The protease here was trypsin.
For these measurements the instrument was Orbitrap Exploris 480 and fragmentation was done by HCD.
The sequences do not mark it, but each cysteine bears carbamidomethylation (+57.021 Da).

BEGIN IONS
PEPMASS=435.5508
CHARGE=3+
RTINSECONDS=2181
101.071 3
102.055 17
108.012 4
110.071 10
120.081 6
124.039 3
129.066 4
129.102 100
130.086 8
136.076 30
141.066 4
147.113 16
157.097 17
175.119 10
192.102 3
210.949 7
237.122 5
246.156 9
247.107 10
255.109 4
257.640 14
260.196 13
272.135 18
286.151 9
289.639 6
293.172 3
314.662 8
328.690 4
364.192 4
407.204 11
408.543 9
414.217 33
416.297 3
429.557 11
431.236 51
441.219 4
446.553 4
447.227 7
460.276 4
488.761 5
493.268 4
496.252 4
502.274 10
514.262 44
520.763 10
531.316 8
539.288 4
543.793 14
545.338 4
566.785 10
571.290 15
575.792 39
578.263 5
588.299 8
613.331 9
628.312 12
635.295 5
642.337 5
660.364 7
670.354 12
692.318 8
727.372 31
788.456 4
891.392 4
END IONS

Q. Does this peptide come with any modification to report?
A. Yes. The peptide carries the following: oxidation on M8.

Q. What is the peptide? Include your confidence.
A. ERLDVGGM[Oxidation]GQAR
Match confidence: confident

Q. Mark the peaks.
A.
y4: 431.236
b4: 514.262
y4-NH3: 414.217
b7: 727.372
a1: 102.055
y6-CH4SO: 571.290
b4 2+: 257.640
y7-CH4SO: 628.312
b6: 670.354
y1: 175.119
y2: 246.156
b2: 286.151
b5: 613.331
y7: 692.318
y11 2+: 588.299
y5 2+: 289.639
y6: 635.295
y5: 578.263
b4-H2O: 496.252
b7 2+: 364.192
Imm-Q: 101.071

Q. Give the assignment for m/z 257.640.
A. The ion at m/z 257.640 is b4 2+, corresponding to the first 4 residues (ERLD), charge 2+.

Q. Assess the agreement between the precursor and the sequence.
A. The deviation from the calculated m/z of 435.5507 is +0.2 ppm.